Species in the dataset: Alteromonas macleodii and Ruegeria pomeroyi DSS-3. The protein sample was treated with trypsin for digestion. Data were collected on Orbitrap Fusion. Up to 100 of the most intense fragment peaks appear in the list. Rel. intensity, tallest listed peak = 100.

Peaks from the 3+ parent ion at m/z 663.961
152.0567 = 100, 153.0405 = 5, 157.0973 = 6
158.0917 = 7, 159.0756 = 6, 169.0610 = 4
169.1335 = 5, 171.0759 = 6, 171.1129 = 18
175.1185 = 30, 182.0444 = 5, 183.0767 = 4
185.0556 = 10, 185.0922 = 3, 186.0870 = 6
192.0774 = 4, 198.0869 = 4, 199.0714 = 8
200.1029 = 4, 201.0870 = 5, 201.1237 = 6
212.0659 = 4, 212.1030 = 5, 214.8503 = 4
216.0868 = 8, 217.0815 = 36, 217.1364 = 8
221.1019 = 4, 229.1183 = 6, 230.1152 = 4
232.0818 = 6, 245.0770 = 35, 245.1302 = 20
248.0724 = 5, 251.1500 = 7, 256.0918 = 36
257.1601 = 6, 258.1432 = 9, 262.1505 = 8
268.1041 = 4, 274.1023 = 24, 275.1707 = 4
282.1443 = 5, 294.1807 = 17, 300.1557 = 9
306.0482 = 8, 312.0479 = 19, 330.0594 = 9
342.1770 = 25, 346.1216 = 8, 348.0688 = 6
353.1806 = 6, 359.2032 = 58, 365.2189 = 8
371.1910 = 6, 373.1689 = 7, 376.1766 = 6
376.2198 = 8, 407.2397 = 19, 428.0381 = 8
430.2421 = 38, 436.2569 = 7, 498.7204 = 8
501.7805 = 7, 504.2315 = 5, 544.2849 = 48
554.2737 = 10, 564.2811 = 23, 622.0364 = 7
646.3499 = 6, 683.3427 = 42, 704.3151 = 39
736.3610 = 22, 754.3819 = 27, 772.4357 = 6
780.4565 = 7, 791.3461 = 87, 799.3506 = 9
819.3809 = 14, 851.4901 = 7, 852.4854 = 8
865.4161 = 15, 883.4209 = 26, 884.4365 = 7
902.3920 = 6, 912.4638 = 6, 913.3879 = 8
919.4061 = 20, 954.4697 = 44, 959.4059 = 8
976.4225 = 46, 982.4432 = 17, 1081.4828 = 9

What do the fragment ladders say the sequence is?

Charge 3+ and m/z 663.961 put the neutral mass of the precursor at 1988.861 Da.

y-ion series, C-terminus onward, starting at 19.018 (water plus a proton):
y1 175.1185: +156.1007 = R
y2 262.1505: +87.0320 = S
y3 359.2032: +97.0527 = P
y4 430.2421: +71.0389 = A
y5 544.2849: +114.0428 = N
y6 704.3151: +160.0302 = C(+57.02)
y7 791.3461: +87.0310 = S
y8 919.4061: +128.0600 = Q
y9 976.4225: +57.0164 = G
Step from the final y ion to the whole peptide (MH+): 1013.45 = an unresolved gap

Reading from the N-terminal end, the b series starts at a proton (1.007):
b ion 157.0973: +156.0900 = a gap that may be R, or G + V (this step gives no order)
b ion 407.2397: +250.1424 = a gap that may be H + L/I (this step gives no order)
b ion 554.2737: +147.0340 = M(+15.99)
b ion 799.3506: +245.0769 = a gap that may be M + N (this step gives no order)
b ion 913.3879: +114.0373 = N

Between the cleavages of b 913.3879 and y 976.4225, by the precursor mass: 101.07 = T

Putting the steps together: {156.0900}{250.1424}M[+15.9949]{245.0769}NTGQSC[+57.0215]NAPSR. This is not a full sequence.

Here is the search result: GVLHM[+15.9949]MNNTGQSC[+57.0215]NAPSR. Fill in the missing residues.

GV accounts for the 156.0900 gap (calc. 156.090).
LH accounts for the 250.1424 gap (calc. 250.143).
MN accounts for the 245.0769 gap (calc. 245.083).
Its calculated mass is 1988.861 Da, and the precursor gives 1988.861.

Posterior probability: 85%
Not ruled out: GVLHMM[+15.9949]NNTGQSC[+57.0215]NAPSR 10%
Assigned peaks for the leading candidate: 157.10 [b2], 158.09 [y1-NH3], 175.12 [y1], 262.15 [y2], 342.18 [y3-NH3], 359.20 [y3], 407.24 [b4], 430.24 [y4], 498.72 [b9-H2O²⁺], 544.28 [y5], 554.27 [b5], 704.32 [y6], 791.35 [y7], 799.35 [b7], 913.39 [b8], 919.41 [y8], 959.41 [y9-NH3], 976.42 [y9]